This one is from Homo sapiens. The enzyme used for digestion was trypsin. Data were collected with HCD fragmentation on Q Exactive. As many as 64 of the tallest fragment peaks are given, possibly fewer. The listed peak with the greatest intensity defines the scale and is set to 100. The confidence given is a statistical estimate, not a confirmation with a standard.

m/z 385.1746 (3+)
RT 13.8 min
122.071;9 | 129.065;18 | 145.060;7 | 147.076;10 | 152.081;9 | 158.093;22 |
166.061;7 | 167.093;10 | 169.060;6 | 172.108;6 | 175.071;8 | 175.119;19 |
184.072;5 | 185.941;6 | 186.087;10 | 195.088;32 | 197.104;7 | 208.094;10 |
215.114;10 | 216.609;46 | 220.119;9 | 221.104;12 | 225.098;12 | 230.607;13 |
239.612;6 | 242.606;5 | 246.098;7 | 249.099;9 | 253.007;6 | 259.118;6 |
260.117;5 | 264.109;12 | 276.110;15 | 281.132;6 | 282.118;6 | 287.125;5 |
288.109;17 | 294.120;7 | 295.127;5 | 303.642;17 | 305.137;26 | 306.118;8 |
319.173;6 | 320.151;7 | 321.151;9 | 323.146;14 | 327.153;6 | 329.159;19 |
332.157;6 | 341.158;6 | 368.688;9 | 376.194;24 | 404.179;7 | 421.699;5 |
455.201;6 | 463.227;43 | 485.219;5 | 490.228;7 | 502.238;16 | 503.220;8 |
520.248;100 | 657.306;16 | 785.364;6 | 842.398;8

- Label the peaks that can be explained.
  internal-GS (145.060); a2 (147.076); y1-NH3 (158.093); internal-HG-CO (167.093); b2 (175.071); y1 (175.119); internal-GQ (186.087); internal-HG (195.088); internal-SH-CO (197.104); y2-NH3 (215.114); internal-SH (225.098); internal-SHG-H2O (264.109); internal-SHG (282.118); b3-H2O (294.120); y3 (319.173); y7-H2O++ (320.151); internal-HGQ (323.146); y10+++ (327.153); y7++ (329.159); y4 (376.194); y9++ (421.699); y5 (463.227); y10++ (490.228); y6-H2O (502.238); y6-NH3 (503.220); y6 (520.248); y7 (657.306); y8 (785.364); y9 (842.398)

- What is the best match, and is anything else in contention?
  1. SSHGQHGSGSGR 0.99